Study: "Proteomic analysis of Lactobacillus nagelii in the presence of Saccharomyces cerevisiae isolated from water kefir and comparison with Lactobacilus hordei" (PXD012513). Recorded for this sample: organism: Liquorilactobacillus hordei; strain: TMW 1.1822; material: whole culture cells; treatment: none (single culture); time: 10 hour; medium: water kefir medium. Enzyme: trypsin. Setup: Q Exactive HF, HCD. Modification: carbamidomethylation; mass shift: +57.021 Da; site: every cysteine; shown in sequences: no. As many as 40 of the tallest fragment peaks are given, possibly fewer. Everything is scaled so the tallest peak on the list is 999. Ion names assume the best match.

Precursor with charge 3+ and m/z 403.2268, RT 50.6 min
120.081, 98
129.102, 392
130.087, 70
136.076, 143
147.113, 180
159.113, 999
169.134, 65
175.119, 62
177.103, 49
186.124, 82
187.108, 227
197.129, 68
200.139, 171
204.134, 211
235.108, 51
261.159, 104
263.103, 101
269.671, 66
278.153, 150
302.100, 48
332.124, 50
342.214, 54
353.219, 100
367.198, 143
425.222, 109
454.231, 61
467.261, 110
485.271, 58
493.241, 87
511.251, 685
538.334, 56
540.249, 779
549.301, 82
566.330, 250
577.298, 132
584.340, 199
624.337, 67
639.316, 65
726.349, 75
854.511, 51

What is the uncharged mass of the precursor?
M = (m/z − 1.00728) × 3 = 1206.659 Da.

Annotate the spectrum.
[(129.102, "y1-H2O"), (130.087, "y1-NH3"), (136.076, "imm. Y"), (147.113, "y1"), (186.124, "y2-H2O"), (187.108, "y2-NH3"), (204.134, "y2"), (342.214, "int. KNV"), (353.219, "b3-H2O"), (367.198, "y3"), (454.231, "y4"), (467.261, "b4-H2O"), (485.271, "b4"), (493.241, "y5-H2O"), (511.251, "y5"), (566.330, "b5-H2O"), (584.340, "b5"), (624.337, "y6")]

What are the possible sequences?
ELKNVIGSYGK - 99%